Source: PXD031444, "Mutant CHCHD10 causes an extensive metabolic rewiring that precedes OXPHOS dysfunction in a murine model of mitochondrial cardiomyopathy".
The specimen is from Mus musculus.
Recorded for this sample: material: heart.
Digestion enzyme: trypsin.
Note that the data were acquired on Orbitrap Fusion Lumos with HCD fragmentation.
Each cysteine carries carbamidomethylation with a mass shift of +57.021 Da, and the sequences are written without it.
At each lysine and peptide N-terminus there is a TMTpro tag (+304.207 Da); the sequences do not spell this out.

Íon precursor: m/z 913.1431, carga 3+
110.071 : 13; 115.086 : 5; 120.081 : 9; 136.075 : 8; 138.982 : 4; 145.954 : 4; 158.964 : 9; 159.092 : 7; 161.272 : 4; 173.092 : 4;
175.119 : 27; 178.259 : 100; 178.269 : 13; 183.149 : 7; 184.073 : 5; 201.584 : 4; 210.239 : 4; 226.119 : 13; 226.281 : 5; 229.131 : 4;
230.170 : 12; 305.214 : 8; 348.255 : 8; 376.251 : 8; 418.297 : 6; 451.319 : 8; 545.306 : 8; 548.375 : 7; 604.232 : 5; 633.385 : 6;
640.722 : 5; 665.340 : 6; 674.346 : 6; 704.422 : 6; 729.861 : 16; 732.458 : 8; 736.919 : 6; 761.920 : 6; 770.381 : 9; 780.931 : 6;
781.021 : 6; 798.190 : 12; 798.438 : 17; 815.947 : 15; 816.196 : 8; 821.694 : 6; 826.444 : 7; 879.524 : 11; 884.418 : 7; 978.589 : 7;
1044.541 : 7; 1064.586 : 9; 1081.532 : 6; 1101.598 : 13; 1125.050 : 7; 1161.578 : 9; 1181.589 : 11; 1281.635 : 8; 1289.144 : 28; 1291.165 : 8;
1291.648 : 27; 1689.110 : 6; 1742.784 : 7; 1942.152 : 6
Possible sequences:
* ALSGVFVWDEERIQEEELQR (near certain)
Mods: only the fixed ones; Chemical formula: C115[13C]7H190N30[15N]2O39; Share of listed intensity explained: 29%; Cleavages seen: 14 of 19; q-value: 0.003; Source protein: StAR-related lipid transfer protein 7, mitochondrial (Stard7, Q8R1R3); Position in protein: 81-100; Species: Mus musculus; Neutral mass: 2736.407 Da; Cleavage: one end was not made by the enzyme; Stretches of unproven order: W8-D9, E11-R12, I13-E15, L18-Q19
Peak identities:
110.071 : 13 <?>; 115.086 : 5 <?>; 120.081 : 9 <F immonium>; 136.075 : 8 <?>; 138.982 : 4 <?>; 145.954 : 4 <?>; 158.964 : 9 <?>; 159.092 : 7 <W immonium>; 161.272 : 4 <?>; 173.092 : 4 <?>;
175.119 : 27 <y1>; 178.259 : 100 <?>; 178.269 : 13 <?>; 183.149 : 7 <?>; 184.073 : 5 <?>; 201.584 : 4 <?>; 210.239 : 4 <?>; 226.119 : 13 <?>; 226.281 : 5 <?>; 229.131 : 4 <?>;
230.170 : 12 <?>; 305.214 : 8 <tag ion>; 348.255 : 8 <a1>; 376.251 : 8 <b1>; 418.297 : 6 <?>; 451.319 : 8 <?>; 545.306 : 8 <y4>; 548.375 : 7 <a3>; 604.232 : 5 <?>; 633.385 : 6 <b4>;
640.722 : 5 <?>; 665.340 : 6 <y10++>; 674.346 : 6 <y5>; 704.422 : 6 <?>; 729.861 : 16 <y11++>; 732.458 : 8 <b5>; 736.919 : 6 <?>; 761.920 : 6 <?>; 770.381 : 9 <?>; 780.931 : 6 <?>;
781.021 : 6 <?>; 798.190 : 12 <?>; 798.438 : 17 <?>; 815.947 : 15 <?>; 816.196 : 8 <?>; 821.694 : 6 <?>; 826.444 : 7 <?>; 879.524 : 11 <b6>; 884.418 : 7 <?>; 978.589 : 7 <b7>;
1044.541 : 7 <y8>; 1064.586 : 9 <?>; 1081.532 : 6 <y17++>; 1101.598 : 13 <?>; 1125.050 : 7 <y18++>; 1161.578 : 9 <b17++>; 1181.589 : 11 <y19++>; 1281.635 : 8 <?>; 1289.144 : 28 <?>; 1291.165 : 8 <?>;
1291.648 : 27 <?>; 1689.110 : 6 <?>; 1742.784 : 7 <y13-NH3>; 1942.152 : 6 <?>